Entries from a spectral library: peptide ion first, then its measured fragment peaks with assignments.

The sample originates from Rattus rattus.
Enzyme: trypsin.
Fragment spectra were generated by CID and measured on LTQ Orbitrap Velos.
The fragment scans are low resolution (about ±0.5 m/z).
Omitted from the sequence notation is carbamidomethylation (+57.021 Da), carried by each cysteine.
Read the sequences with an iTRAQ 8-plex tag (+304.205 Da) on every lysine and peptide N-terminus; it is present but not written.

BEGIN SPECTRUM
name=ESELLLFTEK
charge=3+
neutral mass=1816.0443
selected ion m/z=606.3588
m/e, RA, label
201.2, 9, 
203.2, 7, 
219.2, 9, 
341.4, 8, y3(2+)
382.4, 8, 
406.0, 23, 
415.1, 19, y4(2+)
418.4, 7, 
433.4, 17, y1-H2O
434.4, 12, 
438.9, 33, b5(2+)
450.7, 9, 
451.5, 100, y1
452.4, 16, y1 iso1
462.5, 22, y5-H2O(2+)
471.6, 7, y5(2+)
495.5, 66, b6(2+)
522.5, 25, 
523.5, 14, 
546.3, 16, 
547.4, 9, 
562.4, 17, y2-H2O
566.4, 15, 
568.8, 39, b7(2+)
569.5, 21, 
580.4, 64, y2
581.4, 9, y2 iso1
610.6, 29, b8-H2O(2+)
619.5, 44, b8(2+)
620.6, 10, 
650.4, 13, b3
674.9, 30, b9-H2O(2+)
675.5, 26, 
680.6, 8, 
681.5, 73, y3
682.6, 22, y3 iso1
683.6, 10, 
703.4, 8, 
709.4, 24, 
710.5, 11, 
735.2, 14, 
741.3, 40, 
742.7, 8, 
756.8, 34, 
757.5, 21, 
763.5, 39, b4
764.5, 12, b4 iso1
794.8, 9, 
798.9, 13, 
799.8, 26, 
800.5, 12, 
810.5, 26, y4-H2O
811.5, 9, 
828.6, 42, y4
829.6, 14, y4 iso1
857.8, 16, 
876.6, 74, b5
877.6, 23, b5 iso1
923.6, 9, y5-H2O
939.6, 8, 
989.7, 73, b6
990.6, 28, b6 iso1
1136.7, 15, b7
1137.7, 7, b7 iso1
END SPECTRUM
Assignment confidence: high

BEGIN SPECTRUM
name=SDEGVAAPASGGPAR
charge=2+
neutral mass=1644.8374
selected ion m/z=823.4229
m/e, RA, label
319.3, 13, 
320.3, 5, 
329.2, 7, 
373.3, 35, 
374.3, 20, 
375.3, 4, 
392.3, 7, b1
450.3, 8, 
451.3, 4, 
457.3, 5, y5
488.3, 4, 
489.3, 11, b2-H2O
506.3, 68, 
507.3, 100, b2
508.3, 8, b2 iso1
544.3, 5, y6
560.3, 17, 
561.3, 11, 
587.3, 4, 
617.3, 4, 
635.4, 8, 
636.4, 22, b3
652.4, 4, 
677.4, 8, 
691.5, 9, 
692.5, 8, 
693.4, 17, b4
694.4, 5, 
695.4, 5, y8-NH3
712.4, 68, y8
713.4, 18, y8 iso1
747.5, 14, 
748.5, 14, 
764.5, 14, a5
765.5, 6, 
783.5, 30, y9
784.5, 11, y9 iso1
787.5, 5, 
791.7, 6, 
792.5, 28, b5
793.5, 7, b5 iso1
854.5, 45, y10
855.5, 16, y10 iso1
862.5, 5, 
863.5, 32, b6
864.5, 9, b6 iso1
934.5, 36, b7
935.5, 10, 
953.6, 9, y11
1010.6, 41, y12
1011.6, 15, y12 iso1
1121.6, 8, y13-H2O
1122.6, 5, 
1139.6, 61, y13
1140.6, 28, y13 iso1
1254.6, 15, y14
1255.6, 7, y14 iso1
1323.6, 4, 
1341.6, 52, 
1342.6, 31, 
1427.6, 4, 
1428.7, 5, 
1499.7, 4, 
1501.7, 5, 
END SPECTRUM
Assignment confidence: very high

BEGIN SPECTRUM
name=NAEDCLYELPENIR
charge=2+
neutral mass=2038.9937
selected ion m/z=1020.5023
m/e, RA, label
402.4, 16, y3
419.3, 38, b1
434.2, 11, 
490.3, 19, b2
611.4, 17, y5-NH3
619.4, 28, b3
628.4, 100, y5
629.4, 27, y5 iso1
717.4, 11, b4-NH3
733.5, 20, 
734.5, 89, b4
735.5, 23, b4 iso1
741.5, 90, y6
742.5, 28, y6 iso1
803.5, 9, 
870.6, 44, y7
871.6, 17, y7 iso1
894.5, 25, b5
895.5, 10, b5 iso1
916.6, 9, 
979.6, 19, a6
980.6, 7, 
1033.6, 36, y8
1034.6, 18, y8 iso1
1146.7, 16, y9
1147.7, 11, y9 iso1
1170.6, 30, b7
1171.6, 16, b7 iso1
1282.6, 9, b8-NH3
1289.6, 13, y10-NH3
1299.6, 77, b8
1300.6, 39, b8 iso1
1301.6, 11, 
1306.7, 92, y10
1307.7, 68, y10 iso1
1308.7, 36, 
1309.7, 8, 
1395.7, 10, b9-NH3
1404.7, 9, y11-NH3
1412.7, 57, b9
1413.6, 43, b9 iso1
1414.7, 15, 
1421.7, 34, y11
1422.7, 24, y11 iso1
1423.7, 10, 
1533.7, 11, y12-NH3
1550.7, 19, y12
1551.7, 18, y12 iso1
1621.7, 38, y13
1622.7, 27, y13 iso1
1623.7, 15, 
1718.8, 23, 
1719.8, 16, 
1720.8, 9, 
1735.8, 91, 
1736.8, 88, 
1737.8, 45, 
1820.9, 7, 
1821.9, 13, 
1822.9, 16, 
1823.9, 8, 
1875.9, 7, 
1895.8, 10, 
1897.8, 9, 
END SPECTRUM
Assignment confidence: very high